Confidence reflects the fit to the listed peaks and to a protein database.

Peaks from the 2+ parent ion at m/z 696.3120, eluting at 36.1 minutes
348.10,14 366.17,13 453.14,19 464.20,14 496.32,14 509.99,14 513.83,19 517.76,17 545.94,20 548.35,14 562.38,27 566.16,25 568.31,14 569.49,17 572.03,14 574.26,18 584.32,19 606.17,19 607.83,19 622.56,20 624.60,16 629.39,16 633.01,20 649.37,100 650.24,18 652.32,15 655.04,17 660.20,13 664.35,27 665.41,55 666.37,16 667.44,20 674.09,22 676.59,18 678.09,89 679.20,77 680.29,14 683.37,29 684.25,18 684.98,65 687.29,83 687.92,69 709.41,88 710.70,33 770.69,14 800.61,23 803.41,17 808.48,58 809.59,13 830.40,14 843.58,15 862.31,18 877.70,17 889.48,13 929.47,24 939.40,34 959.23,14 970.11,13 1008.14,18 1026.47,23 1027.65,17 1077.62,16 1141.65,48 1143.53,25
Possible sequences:
1. YSDSMVM[+15.9949]VNTTK | confident, 99%
PTMs: oxidation on M7 | Elemental formula: C57H94N14O22S2 | Error: -1.0 ppm | Intensity explained: 36% | Bonds covered: 7 of 11 | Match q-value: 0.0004 | Protein match: Polyribonucleotide nucleotidyltransferase (pnp, Q18BI4) | Residues: 35-46 | Organism: Clostridioides difficile | Measured neutral mass: 1390.609 Da
Ions assigned:
348.10,14[b(3)-H2O] 366.17,13[b(3)] 453.14,19[b(4)] 464.20,14[?] 496.32,14[?] 509.99,14[?] 513.83,19[y(9) 2+] 517.76,17[?] 545.94,20[?] 548.35,14[?] 562.38,27[y(5)] 566.16,25[b(5)-H2O] 568.31,14[?] 569.49,17[?] 572.03,14[?] 574.26,18[?] 584.32,19[b(5)] 606.17,19[?] 607.83,19[?] 622.56,20[?] 624.60,16[?] 629.39,16[?] 633.01,20[?] 649.37,100[?] 650.24,18[?] 652.32,15[?] 655.04,17[?] 660.20,13[?] 664.35,27[?] 665.41,55[b(6)-H2O] 666.37,16[b(6)-H2O isotope] 667.44,20[?] 674.09,22[?] 676.59,18[?] 678.09,89[?] 679.20,77[?] 680.29,14[?] 683.37,29[b(6)] 684.25,18[?] 684.98,65[?] 687.29,83[parent-H2O 2+] 687.92,69[?] 709.41,88[y(6)] 710.70,33[?] 770.69,14[?] 800.61,23[?] 803.41,17[?] 808.48,58[y(7)] 809.59,13[y(7) isotope] 830.40,14[b(7)] 843.58,15[?] 862.31,18[?] 877.70,17[?] 889.48,13[?] 929.47,24[b(8)] 939.40,34[y(8)] 959.23,14[?] 970.11,13[?] 1008.14,18[?] 1026.47,23[y(9) or b(9)-NH3] 1027.65,17[?] 1077.62,16[?] 1141.65,48[y(10)] 1143.53,25[?]

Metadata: The origin of the sample is Clostridioides difficile 050-P50-2011. Experimental condition: material: cells (cytoplasmic proteome); genotype: wild type; treatment: high iron; dose: 15 µM iron; time: exponential growth phase; medium: Clostridium difficile minimal medium (CDMM). The proteins had been digested by trypsin. The measurements used LTQ Orbitrap Elite as the mass spectrometer and CID for fragmentation. MS2 resolution: low (0.5 m/z tolerance).